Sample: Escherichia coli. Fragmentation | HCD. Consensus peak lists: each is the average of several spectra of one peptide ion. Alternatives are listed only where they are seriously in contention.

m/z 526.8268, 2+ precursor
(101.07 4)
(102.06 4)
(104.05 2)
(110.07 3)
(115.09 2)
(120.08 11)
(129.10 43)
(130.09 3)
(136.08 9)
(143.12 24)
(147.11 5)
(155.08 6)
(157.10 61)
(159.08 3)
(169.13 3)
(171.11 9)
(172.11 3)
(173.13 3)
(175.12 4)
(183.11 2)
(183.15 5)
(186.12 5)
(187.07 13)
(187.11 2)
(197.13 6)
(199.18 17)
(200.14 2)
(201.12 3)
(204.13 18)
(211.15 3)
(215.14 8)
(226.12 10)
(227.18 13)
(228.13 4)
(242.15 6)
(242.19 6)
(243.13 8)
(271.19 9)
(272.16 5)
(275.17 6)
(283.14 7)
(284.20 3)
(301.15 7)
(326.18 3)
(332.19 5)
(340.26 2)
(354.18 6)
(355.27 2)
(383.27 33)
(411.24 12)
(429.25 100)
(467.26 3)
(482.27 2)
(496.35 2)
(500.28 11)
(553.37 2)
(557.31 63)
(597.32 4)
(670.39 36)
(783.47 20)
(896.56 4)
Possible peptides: {"[Carbamyl]-IILLGAPGAGK": "99%"}
Chemical formula: C48H85N13O13; Matched intensity: 77%; Bonds covered: 10 of 10; Species: Escherichia coli; Residues the ladder does not order: none
Peak labels:
(101.07 4) unassigned
(102.06 4) unassigned
(104.05 2) unassigned
(110.07 3) unassigned
(115.09 2) unassigned
(120.08 11) unassigned
(129.10 43) a1
(130.09 3) y1-17
(136.08 9) unassigned
(143.12 24) int LG-28
(147.11 5) y1
(155.08 6) int PG
(157.10 61) b1
(159.08 3) unassigned
(169.13 3) unassigned
(171.11 9) int LG
(172.11 3) unassigned
(173.13 3) unassigned
(175.12 4) unassigned
(183.11 2) unassigned
(183.15 5) unassigned
(186.12 5) y2-18
(187.07 13) unassigned
(187.11 2) y2-17
(197.13 6) unassigned
(199.18 17) int IL-28
(200.14 2) unassigned
(201.12 3) unassigned
(204.13 18) y2
(211.15 3) unassigned
(215.14 8) unassigned
(226.12 10) int GAP
(227.18 13) int IL
(228.13 4) unassigned
(242.15 6) int LGA
(242.19 6) a2
(243.13 8) unassigned
(271.19 9) unassigned
(272.16 5) unassigned
(275.17 6) y3
(283.14 7) int GAPG
(284.20 3) int LLG
(301.15 7) unassigned
(326.18 3) unassigned
(332.19 5) y4
(340.26 2) int ILL
(354.18 6) unassigned
(355.27 2) a3
(383.27 33) b3
(411.24 12) unassigned
(429.25 100) y5
(467.26 3) unassigned
(482.27 2) unassigned
(496.35 2) b4
(500.28 11) y6
(553.37 2) b5
(557.31 63) y7
(597.32 4) unassigned
(670.39 36) y8
(783.47 20) y9
(896.56 4) y10